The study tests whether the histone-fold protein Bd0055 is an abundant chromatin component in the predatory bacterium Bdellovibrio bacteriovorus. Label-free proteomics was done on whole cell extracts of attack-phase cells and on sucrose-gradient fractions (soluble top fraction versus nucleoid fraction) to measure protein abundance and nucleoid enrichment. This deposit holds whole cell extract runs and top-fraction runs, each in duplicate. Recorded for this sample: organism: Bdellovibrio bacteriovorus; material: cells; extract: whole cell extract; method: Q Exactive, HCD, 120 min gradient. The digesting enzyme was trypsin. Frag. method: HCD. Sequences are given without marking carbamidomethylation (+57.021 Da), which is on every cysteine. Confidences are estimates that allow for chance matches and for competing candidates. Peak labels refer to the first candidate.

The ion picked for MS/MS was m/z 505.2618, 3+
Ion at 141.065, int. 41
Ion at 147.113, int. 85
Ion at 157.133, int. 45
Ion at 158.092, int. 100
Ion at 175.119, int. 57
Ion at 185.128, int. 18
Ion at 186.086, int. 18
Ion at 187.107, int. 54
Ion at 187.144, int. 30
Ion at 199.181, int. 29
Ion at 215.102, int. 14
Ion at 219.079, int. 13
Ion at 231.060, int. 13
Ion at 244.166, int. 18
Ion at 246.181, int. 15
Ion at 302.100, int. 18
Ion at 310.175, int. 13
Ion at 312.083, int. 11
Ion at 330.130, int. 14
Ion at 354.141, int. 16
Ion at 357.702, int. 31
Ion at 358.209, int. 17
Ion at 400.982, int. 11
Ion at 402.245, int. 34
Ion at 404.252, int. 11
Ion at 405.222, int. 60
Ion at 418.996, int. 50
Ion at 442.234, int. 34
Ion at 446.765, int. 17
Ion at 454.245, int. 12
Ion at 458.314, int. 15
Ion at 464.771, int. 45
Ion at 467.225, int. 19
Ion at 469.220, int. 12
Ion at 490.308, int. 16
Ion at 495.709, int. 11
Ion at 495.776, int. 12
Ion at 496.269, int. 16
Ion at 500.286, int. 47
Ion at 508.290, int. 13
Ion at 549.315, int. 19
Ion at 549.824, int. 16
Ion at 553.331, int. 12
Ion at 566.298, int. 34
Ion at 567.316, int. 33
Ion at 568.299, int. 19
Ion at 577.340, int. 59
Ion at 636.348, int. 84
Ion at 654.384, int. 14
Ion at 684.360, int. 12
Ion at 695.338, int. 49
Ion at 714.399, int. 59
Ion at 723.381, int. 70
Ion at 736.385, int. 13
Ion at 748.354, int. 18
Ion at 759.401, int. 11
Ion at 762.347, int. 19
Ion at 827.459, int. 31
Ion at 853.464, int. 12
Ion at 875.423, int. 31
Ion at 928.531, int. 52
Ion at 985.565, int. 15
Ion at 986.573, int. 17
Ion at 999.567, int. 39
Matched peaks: y(1) +K at 147.113; y(2) +V at 246.181; y(4) +ML at 490.308; y(5) +S at 577.340; y(6) +H at 714.399; y(6)++ at 357.702; y(8) +TL at 928.531; y(8)++ at 464.771; y(9) +A at 999.567; y(9)++ at 500.286; y(10)++ +V at 549.824; b(2) +NA at 186.086; b(9)++ at 469.220; a(2) at 158.092; int(ADD) at 302.100; int(DDV) at 330.130
Proposed sequence: NADDVATLHSMLVK 0.99
Formula: C64H108N18O22S
Calculated monoisotopic mass: 1512.7606 Da
Precursor error: +1.9 ppm
Matched intensity: 34%
Bonds covered: 9 of 13
Source protein: GTPase HflX (hflX, Q6MIB6)
Location: 396-409
Taxon: Bdellovibrio bacteriovorus
Residues whose order the peaks leave open: N1-A2, T7-L8, M11-L12